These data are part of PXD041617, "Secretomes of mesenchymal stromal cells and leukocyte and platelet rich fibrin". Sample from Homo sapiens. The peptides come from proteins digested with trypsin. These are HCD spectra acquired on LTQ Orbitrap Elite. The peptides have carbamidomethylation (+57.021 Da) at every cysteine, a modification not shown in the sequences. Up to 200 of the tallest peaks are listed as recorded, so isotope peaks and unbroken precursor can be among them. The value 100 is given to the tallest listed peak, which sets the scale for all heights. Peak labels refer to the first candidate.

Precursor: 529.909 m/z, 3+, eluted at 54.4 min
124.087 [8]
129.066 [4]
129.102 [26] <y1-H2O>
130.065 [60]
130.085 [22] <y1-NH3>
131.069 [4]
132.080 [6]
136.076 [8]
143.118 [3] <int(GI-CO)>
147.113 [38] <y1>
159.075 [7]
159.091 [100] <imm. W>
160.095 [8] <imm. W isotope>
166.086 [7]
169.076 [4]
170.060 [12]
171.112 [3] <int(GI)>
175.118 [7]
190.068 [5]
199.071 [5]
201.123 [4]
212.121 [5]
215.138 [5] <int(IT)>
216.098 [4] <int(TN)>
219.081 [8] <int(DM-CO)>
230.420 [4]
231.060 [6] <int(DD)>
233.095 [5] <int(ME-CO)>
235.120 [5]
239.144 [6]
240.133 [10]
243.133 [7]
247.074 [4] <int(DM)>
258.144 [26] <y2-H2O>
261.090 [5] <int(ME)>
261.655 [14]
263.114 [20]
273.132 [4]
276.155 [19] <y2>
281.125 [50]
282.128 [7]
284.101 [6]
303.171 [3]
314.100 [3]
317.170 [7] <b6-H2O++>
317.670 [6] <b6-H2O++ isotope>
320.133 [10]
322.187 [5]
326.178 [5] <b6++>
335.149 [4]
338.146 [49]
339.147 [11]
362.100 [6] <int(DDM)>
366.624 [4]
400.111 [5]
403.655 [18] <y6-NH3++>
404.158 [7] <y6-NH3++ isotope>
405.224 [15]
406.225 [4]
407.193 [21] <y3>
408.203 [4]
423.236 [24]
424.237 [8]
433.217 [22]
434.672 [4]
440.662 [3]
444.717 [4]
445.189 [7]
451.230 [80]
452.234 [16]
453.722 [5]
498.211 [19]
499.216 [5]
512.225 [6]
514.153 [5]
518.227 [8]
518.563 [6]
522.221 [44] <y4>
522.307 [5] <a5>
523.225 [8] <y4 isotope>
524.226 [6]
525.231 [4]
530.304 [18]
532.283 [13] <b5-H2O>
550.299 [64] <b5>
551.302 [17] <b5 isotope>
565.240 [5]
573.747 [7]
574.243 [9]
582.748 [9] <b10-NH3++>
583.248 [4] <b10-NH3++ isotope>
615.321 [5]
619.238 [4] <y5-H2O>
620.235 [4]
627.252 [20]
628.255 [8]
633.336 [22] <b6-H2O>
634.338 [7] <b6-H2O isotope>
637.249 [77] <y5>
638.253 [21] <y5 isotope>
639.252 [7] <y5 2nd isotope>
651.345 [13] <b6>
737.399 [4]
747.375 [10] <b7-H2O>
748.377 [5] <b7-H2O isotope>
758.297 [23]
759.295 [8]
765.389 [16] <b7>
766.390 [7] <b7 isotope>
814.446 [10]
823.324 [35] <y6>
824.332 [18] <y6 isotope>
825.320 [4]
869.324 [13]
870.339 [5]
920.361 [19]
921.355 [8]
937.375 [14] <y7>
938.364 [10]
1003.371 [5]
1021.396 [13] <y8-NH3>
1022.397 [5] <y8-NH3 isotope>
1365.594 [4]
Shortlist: {"EHGIITNWDDMEK": 0.99}
Modified residues: none
Share of listed intensity explained: 49%
Cleavages seen: 8 of 12
Neutral mass: 1586.705 Da
Order taken from the database: E1-I5